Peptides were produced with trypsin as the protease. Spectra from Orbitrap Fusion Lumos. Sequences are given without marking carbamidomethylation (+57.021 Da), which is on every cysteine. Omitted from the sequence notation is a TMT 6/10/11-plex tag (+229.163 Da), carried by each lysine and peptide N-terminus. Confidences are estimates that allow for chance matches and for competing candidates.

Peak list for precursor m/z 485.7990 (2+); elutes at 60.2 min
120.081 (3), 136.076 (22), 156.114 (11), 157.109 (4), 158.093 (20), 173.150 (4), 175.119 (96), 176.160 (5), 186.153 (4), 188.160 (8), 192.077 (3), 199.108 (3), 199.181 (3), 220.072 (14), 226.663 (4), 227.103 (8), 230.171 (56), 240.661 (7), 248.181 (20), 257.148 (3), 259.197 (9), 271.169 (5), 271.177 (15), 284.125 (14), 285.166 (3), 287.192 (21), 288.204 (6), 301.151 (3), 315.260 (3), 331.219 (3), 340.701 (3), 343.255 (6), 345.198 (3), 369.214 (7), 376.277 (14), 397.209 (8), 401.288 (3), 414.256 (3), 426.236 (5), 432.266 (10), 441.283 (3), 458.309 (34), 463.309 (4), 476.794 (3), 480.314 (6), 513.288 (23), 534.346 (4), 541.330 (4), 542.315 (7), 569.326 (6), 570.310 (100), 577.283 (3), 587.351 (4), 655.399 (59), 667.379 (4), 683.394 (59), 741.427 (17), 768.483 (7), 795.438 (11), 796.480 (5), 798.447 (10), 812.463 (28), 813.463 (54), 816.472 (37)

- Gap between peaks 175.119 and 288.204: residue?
  A residue mass of 113.084, that of leucine or isoleucine (L/I), matches the observed gap of 113.085.

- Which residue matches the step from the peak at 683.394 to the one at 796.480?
  Gap 113.086: leucine or isoleucine (L/I), residue mass 113.084.

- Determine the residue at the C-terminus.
  The residue is arginine (R).

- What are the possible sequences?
  #1 GPEGLLR | near certain, 99%

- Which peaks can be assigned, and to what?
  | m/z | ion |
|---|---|
| 570.31 | b4 |
| 175.12 | y1 |
| 655.40 | a5 |
| 683.39 | b5 |
| 230.17 | whole tag |
| 458.31 | y4 |
| 513.29 | b3 |
| 287.19 | b1 |
| 158.09 | y1-NH3 |
| 271.18 | y2-NH3 |
| 284.13 | int PEG |
| 259.20 | a1 |
| 397.21 | int PEGL |
| 227.10 | int PE |
| 768.48 | a6 |
| 542.32 | a4 |
| 288.20 | y2 |
| 796.48 | b6 |
| 667.38 | y6-NH3 |
| 587.35 | y5 |
| 157.11 | y1-H2O |
| 441.28 | y4-NH3 |
| 401.29 | y3 |
| 199.11 | int PE-CO |
| 476.79 | precursor-H2O^2 |

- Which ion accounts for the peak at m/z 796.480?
  The peak at m/z 796.480 comes from b6, that is, the first 6 residues (GPEGLL), charge 1+.

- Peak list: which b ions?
  b1, b3, b4, b5 and b6.